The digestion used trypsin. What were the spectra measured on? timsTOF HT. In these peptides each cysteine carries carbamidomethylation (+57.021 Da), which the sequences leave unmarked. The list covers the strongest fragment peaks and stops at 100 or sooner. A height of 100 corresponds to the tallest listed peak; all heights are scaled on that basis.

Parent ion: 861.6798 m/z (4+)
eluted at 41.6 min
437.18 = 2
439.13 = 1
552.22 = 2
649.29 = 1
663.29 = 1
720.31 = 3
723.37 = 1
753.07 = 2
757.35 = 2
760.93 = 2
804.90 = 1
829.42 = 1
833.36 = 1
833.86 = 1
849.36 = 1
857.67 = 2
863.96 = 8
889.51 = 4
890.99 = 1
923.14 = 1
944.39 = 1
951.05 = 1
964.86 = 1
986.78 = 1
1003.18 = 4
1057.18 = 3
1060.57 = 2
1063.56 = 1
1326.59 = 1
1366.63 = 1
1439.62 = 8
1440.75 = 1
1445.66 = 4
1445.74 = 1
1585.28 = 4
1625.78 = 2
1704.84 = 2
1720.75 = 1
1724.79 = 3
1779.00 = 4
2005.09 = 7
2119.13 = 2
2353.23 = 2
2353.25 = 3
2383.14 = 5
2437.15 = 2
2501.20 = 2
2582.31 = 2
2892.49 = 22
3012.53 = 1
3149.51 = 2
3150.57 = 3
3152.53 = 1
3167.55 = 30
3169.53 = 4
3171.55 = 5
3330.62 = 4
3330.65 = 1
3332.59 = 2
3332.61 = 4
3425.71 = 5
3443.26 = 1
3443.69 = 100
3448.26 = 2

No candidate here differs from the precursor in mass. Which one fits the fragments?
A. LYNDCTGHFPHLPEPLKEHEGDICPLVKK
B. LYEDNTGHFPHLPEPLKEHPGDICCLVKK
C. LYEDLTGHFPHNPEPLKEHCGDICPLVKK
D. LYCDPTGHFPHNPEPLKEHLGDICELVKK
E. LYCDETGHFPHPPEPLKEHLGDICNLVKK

Option D: LYCDPTGHFPHNPEPLKEHLGDICELVKK.

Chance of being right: 0.99
Interpreted peaks:
437.18 → b3
439.13 → int(YCD)
552.22 → b4
663.29 → b11^2+
720.31 → b12^2+
757.35 → b19^3+
833.36 → b14^2+
833.86 → b14^2+ iso1
889.51 → y7
944.39 → b8
1003.18 → y26^3+
1057.18 → b27^3+
1439.62 → b12
1440.75 → y12
1585.28 → b27^2+
1779.00 → y15
2005.09 → y17
2119.13 → y18
2353.23 → y20
2383.14 → b20
2892.49 → y25
3149.51 → y27-18
3150.57 → y27-17
3167.55 → y27
3169.53 → b27
3330.62 → y28
3443.69 → p